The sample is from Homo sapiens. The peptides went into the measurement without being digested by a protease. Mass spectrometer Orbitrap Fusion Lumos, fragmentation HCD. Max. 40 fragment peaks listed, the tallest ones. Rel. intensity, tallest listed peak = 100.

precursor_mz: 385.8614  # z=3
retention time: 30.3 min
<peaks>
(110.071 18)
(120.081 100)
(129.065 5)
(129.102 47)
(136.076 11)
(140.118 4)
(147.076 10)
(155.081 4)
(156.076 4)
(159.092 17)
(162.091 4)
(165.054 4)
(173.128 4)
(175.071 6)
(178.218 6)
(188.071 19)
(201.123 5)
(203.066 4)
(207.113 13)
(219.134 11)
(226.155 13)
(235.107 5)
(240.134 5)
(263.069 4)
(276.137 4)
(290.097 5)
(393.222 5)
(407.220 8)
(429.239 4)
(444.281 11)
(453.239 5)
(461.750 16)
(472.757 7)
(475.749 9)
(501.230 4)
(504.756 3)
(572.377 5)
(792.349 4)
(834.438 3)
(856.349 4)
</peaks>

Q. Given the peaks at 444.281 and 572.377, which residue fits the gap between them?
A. Peak-to-peak difference 128.096; matches lysine (K), residue mass 128.095.

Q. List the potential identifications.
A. {"FSSDM(ox)KPKTV": 0.99}

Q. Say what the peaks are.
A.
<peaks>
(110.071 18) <?>
(120.081 100) <F immonium>
(129.065 5) <?>
(129.102 47) <?>
(136.076 11) <?>
(140.118 4) <?>
(147.076 10) <?>
(155.081 4) <?>
(156.076 4) <?>
(159.092 17) <?>
(162.091 4) <?>
(165.054 4) <?>
(173.128 4) <?>
(175.071 6) <?>
(178.218 6) <?>
(188.071 19) <?>
(201.123 5) <y2-H2O>
(203.066 4) <?>
(207.113 13) <a2>
(219.134 11) <y2>
(226.155 13) <?>
(235.107 5) <b2>
(240.134 5) <?>
(263.069 4) <?>
(276.137 4) <?>
(290.097 5) <internal SSD>
(393.222 5) <?>
(407.220 8) <?>
(429.239 4) <?>
(444.281 11) <y4>
(453.239 5) <?>
(461.750 16) <?>
(472.757 7) <y9-CH4SO^2>
(475.749 9) <?>
(501.230 4) <?>
(504.756 3) <y9^2>
(572.377 5) <y5>
(792.349 4) <?>
(834.438 3) <y7>
(856.349 4) <?>
</peaks>